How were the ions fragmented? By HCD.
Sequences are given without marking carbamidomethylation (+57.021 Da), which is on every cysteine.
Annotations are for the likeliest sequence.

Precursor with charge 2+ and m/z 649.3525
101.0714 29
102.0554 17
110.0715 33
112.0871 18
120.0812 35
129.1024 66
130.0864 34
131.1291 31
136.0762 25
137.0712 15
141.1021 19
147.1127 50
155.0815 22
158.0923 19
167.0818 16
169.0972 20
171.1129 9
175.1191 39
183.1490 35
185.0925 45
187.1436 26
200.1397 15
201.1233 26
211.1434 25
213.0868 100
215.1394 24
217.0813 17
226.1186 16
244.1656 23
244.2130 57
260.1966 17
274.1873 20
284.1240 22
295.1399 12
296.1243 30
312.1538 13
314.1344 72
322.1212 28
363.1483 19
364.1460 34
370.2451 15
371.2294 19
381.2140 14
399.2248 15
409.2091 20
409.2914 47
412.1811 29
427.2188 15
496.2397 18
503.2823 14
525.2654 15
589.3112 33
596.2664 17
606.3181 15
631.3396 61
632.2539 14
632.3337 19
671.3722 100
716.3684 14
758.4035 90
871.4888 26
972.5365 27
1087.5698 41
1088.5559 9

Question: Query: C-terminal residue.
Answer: Lysine (K).

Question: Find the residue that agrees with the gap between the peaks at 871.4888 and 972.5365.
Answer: The spacing comes out at 101.0477. That corresponds to threonine (T), residue mass 101.0477.

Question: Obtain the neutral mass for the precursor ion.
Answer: 1296.690 Da; that is (m/z − 1.00728) times 2.

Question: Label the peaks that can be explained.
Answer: y1 +K = 147.1127; y2 +L = 260.1966; y4 +DQ = 503.2823; y6 +PA = 671.3722; y7 +S = 758.4035; y8 +L = 871.4888; y9 +T = 972.5365; y10 +D = 1087.5698; b2 +LP = 211.1434; b4 +DT = 427.2188; y1-H2O = 129.1024; y1-NH3 = 130.0864; y3-H2O = 370.2451; y3-NH3 = 371.2294; b4-H2O = 409.2091; a2 = 183.1490; a4 = 399.2248; int(PAD) = 284.1240; int(PDT-H2O) = 296.1243; int(PDT) = 314.1344; int(PADQ) = 412.1811; int(PADQL) = 525.2654; imm. Q = 101.0714

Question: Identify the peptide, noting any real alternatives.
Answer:
1. LPDTLSPADQLK (prob. 99%)

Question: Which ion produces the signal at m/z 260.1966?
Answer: That's y2 at m/z 260.1966, in other words the last 2 residues (LK), charge 1+.

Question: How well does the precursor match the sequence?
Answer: The error is -1.6 ppm, given a calculated m/z of 649.3535.

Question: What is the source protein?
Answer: Mitochondrial proton/calcium exchanger protein (LETM1, O95202), residues 423 to 434.

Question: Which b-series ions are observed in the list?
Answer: b2 and b4.